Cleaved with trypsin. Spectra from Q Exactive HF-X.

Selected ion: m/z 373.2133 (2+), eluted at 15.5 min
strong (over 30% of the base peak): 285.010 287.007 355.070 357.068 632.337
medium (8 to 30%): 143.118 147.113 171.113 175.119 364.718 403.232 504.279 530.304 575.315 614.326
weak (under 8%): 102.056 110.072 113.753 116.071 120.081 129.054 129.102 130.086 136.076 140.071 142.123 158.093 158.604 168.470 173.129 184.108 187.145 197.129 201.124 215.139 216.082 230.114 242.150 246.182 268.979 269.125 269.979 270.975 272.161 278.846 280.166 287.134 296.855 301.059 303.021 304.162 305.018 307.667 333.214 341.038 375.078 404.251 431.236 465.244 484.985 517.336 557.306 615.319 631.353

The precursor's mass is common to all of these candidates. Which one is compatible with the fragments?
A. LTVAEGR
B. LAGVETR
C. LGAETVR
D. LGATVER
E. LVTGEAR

Option: D; peptide: LGATVER. Count of matched b and y ions: 3 for A, 4 for B, 6 for C, 8 for D and 2 for E.

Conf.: almost certain, 99%
Peak annotations: 175.12 = y1; 304.16 = y2; 403.23 = y3; 504.28 = y4; 575.32 = y5; 632.34 = y6; 171.11 = b2; 242.15 = b3; 158.09 = y1-NH3; 287.13 = y2-NH3; 557.31 = y5-H2O; 614.33 = y6-H2O; 307.67 = y6-H2O++; 143.12 = a2; 230.11 = internal GAT; 272.16 = internal ATV; 102.06 = imm(E)